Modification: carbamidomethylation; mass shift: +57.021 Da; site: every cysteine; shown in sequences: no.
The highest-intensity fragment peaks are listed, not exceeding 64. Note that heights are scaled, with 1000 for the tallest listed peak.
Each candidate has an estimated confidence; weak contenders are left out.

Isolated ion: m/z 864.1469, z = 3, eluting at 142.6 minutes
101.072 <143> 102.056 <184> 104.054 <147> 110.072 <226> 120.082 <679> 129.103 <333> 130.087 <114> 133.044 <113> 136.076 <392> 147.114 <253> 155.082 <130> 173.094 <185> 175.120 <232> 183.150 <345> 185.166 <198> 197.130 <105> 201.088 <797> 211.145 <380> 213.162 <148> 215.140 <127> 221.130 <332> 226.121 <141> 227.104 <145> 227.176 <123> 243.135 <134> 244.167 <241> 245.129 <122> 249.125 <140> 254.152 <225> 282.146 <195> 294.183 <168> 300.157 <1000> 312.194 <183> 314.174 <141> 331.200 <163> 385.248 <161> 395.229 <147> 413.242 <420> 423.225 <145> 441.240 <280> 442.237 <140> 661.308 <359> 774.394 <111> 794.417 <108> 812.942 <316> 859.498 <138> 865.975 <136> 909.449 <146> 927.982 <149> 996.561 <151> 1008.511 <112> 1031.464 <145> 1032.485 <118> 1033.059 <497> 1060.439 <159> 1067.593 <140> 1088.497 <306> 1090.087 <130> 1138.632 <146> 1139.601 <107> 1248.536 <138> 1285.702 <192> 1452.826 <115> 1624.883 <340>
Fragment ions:
101.072 → imm(Q)
102.056 → a1
110.072 → imm(H)
120.082 → imm(F)
129.103 → y1-H2O
130.087 → y1-NH3
147.114 → y1
173.094 → a2
183.150 → int LP-CO
185.166 → int VI-CO
197.130 → int LT-H2O
201.088 → b2
211.145 → int LP
213.162 → int VI
215.140 → int LT
221.130 → y4-H2O^2+
227.104 → int EP
227.176 → int IL
243.135 → int EL
244.167 → y2
282.146 → b3-H2O
294.183 → int PLT-H2O
300.157 → b3
312.194 → int PLT
314.174 → y3-NH3
331.200 → y3
385.248 → a4
395.229 → b4-H2O
413.242 → b4
441.240 → int PLTE
442.237 → y4-NH3
812.942 → y15^2+
859.498 → y8
927.982 → y17^2+
996.561 → y9
1033.059 → y19^2+
1067.593 → y10
1138.632 → y11
1285.702 → y12
1624.883 → y15
Top candidate: EAVILPLTEPELFAAHSSLIQSPK
Probability correct: 0.99
Alternative assignments: nothing close
Modified residues: none | Chemical formula: C119H192N28O36 | Calculated mass: 2589.4054 Da | Mass error: +5.2 ppm | Explained intensity: 72% | Bond coverage: 14 of 23 | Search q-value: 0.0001 | Protein match: AAA+ ATPase domain-containing protein (CAALFM_CR03640CA, Q5A026) | Protein's organism: Candida albicans | Measured neutral mass: 2589.419 Da

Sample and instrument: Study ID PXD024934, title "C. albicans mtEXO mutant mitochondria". This one is from Candida albicans. The sample: material: isolated mitochondria; extract: FASP trypsin digest. Enzyme: trypsin. Tandem mass spectra were obtained on LTQ Orbitrap Elite by means of HCD fragmentation.